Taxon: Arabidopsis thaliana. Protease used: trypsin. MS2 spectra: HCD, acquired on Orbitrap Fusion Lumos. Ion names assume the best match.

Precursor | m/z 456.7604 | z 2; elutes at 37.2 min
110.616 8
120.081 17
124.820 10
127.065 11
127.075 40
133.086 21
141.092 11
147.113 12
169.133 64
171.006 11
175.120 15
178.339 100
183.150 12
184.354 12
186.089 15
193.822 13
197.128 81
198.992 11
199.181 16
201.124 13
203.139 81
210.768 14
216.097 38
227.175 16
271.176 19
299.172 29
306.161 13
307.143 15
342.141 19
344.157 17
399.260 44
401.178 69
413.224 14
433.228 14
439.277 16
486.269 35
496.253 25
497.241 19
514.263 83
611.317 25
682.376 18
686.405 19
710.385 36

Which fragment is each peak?
203.139 -> y2, 399.260 -> y4, 216.097 -> b2, 344.157 -> b3, 401.178 -> b4, 514.263 -> b5, 611.317 -> b6, 710.385 -> b7, 496.253 -> b5-H2O, 497.241 -> b5-NH3, 486.269 -> a5, 299.172 -> int. QGI

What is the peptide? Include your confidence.
SQQGIPVLA, 99%

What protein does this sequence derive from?
Berberine bridge enzyme-like 16 (At2g34810, O64745), residues 532 to 540; the same sequence is also encoded elsewhere (other genes: 2).

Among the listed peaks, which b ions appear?
b2, b3, b4, b5, b6 and b7.